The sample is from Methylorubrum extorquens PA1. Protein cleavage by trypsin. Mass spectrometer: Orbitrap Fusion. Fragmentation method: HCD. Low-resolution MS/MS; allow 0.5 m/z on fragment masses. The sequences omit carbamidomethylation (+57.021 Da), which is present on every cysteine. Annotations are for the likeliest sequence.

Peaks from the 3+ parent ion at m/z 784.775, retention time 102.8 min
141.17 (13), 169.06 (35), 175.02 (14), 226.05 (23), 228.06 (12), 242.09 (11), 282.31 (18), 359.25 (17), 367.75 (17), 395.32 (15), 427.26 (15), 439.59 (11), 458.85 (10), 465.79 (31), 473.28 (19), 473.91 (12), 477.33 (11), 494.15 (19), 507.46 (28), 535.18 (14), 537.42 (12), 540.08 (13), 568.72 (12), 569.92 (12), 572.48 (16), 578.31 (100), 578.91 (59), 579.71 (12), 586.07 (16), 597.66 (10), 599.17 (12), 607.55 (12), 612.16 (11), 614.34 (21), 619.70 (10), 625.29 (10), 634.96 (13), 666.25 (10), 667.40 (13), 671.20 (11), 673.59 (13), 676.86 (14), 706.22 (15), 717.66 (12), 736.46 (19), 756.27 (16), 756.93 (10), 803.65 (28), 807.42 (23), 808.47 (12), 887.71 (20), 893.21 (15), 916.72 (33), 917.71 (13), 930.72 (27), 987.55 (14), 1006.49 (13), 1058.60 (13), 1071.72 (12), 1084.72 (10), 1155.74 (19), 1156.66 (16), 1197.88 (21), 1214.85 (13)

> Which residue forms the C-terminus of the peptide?
R, arginine.

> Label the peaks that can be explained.
y(3)+ +AIR (359.25); y(4)+ +N (473.28); y(5)+ +V (572.48); y(6)+ +T (673.59); y(8)+ +PC (930.72); y(8)++ (465.79); y(9)+ +G (987.55); y(10)+ +A (1058.60); y(11)+ +P (1155.74); y(11)++ (578.31); y(12)++ +L (634.96); y(21)++ (1071.72); b(8)+ (803.65); b(9)+ +I (916.72); b(11)+ +PA (1084.72); b(12)+ +L (1197.88); a(4)+ (395.32); b(9)+ isotope (917.71); y(11)+ isotope (1156.66)

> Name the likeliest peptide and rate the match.
- LPDPVPALIPALPAGPCTVNAIR (0.99)